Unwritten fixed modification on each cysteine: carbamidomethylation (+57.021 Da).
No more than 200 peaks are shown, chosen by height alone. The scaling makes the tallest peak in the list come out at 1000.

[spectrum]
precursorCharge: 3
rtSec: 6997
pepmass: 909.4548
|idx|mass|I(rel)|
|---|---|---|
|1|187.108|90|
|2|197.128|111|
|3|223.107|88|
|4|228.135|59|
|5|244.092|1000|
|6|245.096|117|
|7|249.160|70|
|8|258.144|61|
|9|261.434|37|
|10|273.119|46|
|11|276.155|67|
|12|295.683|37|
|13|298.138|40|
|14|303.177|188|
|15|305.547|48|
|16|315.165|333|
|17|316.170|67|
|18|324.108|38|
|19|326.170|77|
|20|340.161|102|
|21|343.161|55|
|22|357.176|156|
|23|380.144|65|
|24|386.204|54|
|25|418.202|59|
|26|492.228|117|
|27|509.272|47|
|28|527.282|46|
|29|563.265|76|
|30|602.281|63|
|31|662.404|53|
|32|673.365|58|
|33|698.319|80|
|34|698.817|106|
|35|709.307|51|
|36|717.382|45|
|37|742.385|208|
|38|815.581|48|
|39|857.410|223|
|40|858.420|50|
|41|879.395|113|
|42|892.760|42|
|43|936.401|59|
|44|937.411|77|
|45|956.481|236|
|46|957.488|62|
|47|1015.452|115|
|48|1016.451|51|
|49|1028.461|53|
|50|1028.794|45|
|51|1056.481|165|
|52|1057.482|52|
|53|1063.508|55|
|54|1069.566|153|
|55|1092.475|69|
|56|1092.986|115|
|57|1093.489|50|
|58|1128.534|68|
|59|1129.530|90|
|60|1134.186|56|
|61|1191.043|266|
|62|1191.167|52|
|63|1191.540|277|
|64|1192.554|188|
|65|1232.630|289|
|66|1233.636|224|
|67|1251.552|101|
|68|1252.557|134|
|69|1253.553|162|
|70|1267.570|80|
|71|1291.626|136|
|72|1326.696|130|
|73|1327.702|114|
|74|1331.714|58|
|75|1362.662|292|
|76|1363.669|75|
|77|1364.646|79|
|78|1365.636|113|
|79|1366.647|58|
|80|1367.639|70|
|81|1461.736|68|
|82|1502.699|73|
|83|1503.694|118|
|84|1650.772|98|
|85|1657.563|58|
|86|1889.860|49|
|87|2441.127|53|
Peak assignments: 742.385: y6+; 857.410: y7+; 956.481: y8+; 1069.566: y9+; 1232.630: y10+; 273.119: b3+; 386.204: b4+; 1056.481: b10+; 1267.570: b12+; 698.319: b13++; 1363.669: p++; 698.817: b13++ isotope; 858.420: y7+ isotope; 957.488: y8+ isotope; 1057.482: b10+ isotope; 1233.636: y10+ isotope
Call: ASNLMLSHSDPNQVYLVDYGLAYR 90%
PTMs: none
Bonds covered: 10 of 23
Source protein: non-specific serine/threonine protein kinase (VRK1, A0A671XG79)
Protein's organism: Sparus aurata
Measured neutral mass: 2725.343 Da
Order taken from the database: A1-N3, M5-D10, P11-N12, Y19-R24

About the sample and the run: The sample was prepared from Sparus aurata. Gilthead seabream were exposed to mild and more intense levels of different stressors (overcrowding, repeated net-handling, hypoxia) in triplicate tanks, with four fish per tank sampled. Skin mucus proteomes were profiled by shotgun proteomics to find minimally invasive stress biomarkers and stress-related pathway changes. Sample conditions: material: skin mucus; treatment: hypoxia. Enzyme used for proteolysis: trypsin. Instrument for these spectra: Q Exactive.